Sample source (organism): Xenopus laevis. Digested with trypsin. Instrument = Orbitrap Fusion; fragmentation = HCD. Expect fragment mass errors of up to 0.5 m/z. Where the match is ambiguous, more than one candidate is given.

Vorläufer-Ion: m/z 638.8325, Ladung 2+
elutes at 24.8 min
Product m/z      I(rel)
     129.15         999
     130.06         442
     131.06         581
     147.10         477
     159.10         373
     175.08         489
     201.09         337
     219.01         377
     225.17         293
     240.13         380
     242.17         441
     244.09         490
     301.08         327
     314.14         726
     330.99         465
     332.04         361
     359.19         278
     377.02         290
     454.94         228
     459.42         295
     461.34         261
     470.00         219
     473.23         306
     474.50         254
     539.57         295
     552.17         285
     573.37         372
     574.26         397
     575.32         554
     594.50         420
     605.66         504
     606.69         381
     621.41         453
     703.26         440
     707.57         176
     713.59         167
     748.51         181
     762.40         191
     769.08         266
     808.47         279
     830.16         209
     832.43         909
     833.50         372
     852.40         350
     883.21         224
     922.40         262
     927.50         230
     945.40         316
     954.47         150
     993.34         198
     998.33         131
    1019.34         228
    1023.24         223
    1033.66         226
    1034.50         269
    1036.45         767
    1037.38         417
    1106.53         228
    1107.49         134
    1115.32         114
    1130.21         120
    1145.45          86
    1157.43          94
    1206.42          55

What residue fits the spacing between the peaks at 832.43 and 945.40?
The spacing of 112.97 matches leucine or isoleucine (L/I), whose residue mass is 113.08.

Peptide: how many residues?
Peptide length = 11 residues.

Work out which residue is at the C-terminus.
Arginine [R].

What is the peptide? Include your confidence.
MSLIEEDGVKR (near certain)

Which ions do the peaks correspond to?
175.08 [y1+], 459.42 [y4+], 574.26 [y5+], 703.26 [y6+], 832.43 [y7+], 945.40 [y8+], 473.23 [y8++], 1145.45 [y10+], 573.37 [y10++], 219.01 [b2+], 927.50 [y8-H2O+], 201.09 [b2-H2O+], 314.14 [b3-H2O+], 833.50 [y7+ M+1]

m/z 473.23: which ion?
That peak, m/z 473.23, is y8++: the last 8 residues (IEEDGVKR), charge 2+.

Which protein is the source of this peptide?
Alpha-1,4 glucan phosphorylase (pygl.L, A0A974C865), residues 429 to 439; it is shared, with other genes numbering 2.